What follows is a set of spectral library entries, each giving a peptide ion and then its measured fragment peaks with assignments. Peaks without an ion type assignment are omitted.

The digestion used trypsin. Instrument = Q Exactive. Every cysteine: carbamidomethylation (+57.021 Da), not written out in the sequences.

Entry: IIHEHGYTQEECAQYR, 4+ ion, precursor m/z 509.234
158.092  201 y1-NH3
175.119  807 y1
199.181  535 a2
200.103  88 internal-AQ
212.103  57 internal-TQ-H2O
227.176  79 b2
230.114  207 internal-TQ
232.075  62 internal-CA
321.156  262 y2-NH3
338.182  452 y2
364.234  151 b3
449.214  235 y3-NH3
466.241  574 y3
537.278  1000 y4
630.336  72 b5
680.282  178 y5-NH3
697.309  613 y5
822.425  66 a7
826.350  82 y6
850.420  184 b7
933.456  143 b8-H2O
1079.525  58 b9
Estimated confidence: confident

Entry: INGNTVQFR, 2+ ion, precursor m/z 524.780
84.045  12 imm Q-NH3
86.097  1000 imm L/I
87.056  41 imm N
101.072  29 imm Q
120.081  35 imm F
158.093  25 y1-NH3
172.072  37 internal-NG
175.119  96 y1
200.140  33 a2
211.108  40 b2-NH3
228.135  70 b2
322.187  51 y2
432.235  11 y3-H2O
433.220  28 y3-NH3
450.247  113 y3
549.316  96 y4
650.363  98 y5
764.406  32 y6
804.399  11 y7-NH3
821.428  202 y7
918.445  40 y8-NH3
935.471  120 y8
Estimated confidence: confident

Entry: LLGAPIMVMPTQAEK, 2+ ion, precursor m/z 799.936
129.102  257 y1-H2O
130.086  58 y1-NH3
147.113  215 y1
171.113  78 internal-LG
183.149  491 internal-PI-CO
199.180  660 a2
211.144  348 internal-PI
226.119  69 internal-GAP
227.175  420 b2
242.150  189 internal-LGA
284.197  1000 b3
327.238  209 a4
342.184  251 internal-PIM
347.192  54 y3
355.233  47 b4
398.202  58 internal-PTQA
424.291  53 a5
441.252  66 internal-PIMV
452.285  58 b5
527.247  74 internal-PTQAE
572.295  71 internal-PIMVM
673.351  709 y6
804.391  350 y7
903.459  223 y8
1034.499  478 y9
1147.582  75 y10
1244.635  620 y11
Estimated confidence: confident

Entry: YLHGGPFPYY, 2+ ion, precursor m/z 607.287
86.097  620 imm L/I
110.072  572 imm H
120.081  500 imm F
127.087  126 internal-GP-CO
136.076  1000 imm Y
155.081  70 internal-GP
182.081  501 y1
195.088  96 internal-HG
233.128  955 internal-PY-CO
252.109  71 internal-HGG
261.123  545 internal-PY
345.144  239 y2
414.213  296 b3
442.197  251 y3
471.236  90 b4
528.257  148 b5
625.309  166 b6
744.383  355 a7
754.366  78 b7-H2O
772.378  751 b7
1004.496  67 a9
1032.489  28 b9
Estimated confidence: confident

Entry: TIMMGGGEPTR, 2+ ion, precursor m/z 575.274
84.045  68 imm E-H2O
86.097  245 imm L/I
102.055  24 imm E
104.053  204 imm M
175.119  79 y1
187.144  1000 a2
215.139  516 b2
346.179  78 b3
356.192  80 y3-NH3
373.219  101 y3
559.282  19 y5
616.306  70 y6
673.326  368 y7
804.367  284 y8
917.393  14 y9-H2O
935.407  339 y9
Estimated confidence: confident

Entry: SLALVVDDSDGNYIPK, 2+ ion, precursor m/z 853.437
129.103  235 y1-H2O
130.086  64 y1-NH3
136.076  226 imm Y
147.113  143 y1
157.134  89 internal-LA-CO
173.129  228 a2
183.113  26 b2-H2O
185.129  111 internal-LA
185.165  74 internal-LV-CO
199.145  27 internal-VV
201.124  560 b2
213.160  64 internal-LV
226.155  110 y2-H2O
244.166  486 y2
254.150  31 b3-H2O
272.161  1000 b3
284.197  32 internal-ALV
340.223  36 y3-NH3
357.250  173 y3
367.235  100 b4-H2O
385.245  299 b4
456.318  66 a5
466.302  77 b5-H2O
484.314  115 b5
691.379  62 y6
893.437  35 y8
1008.462  74 y9
1123.492  118 y10
1222.561  206 y11
1321.632  123 y12
Estimated confidence: confident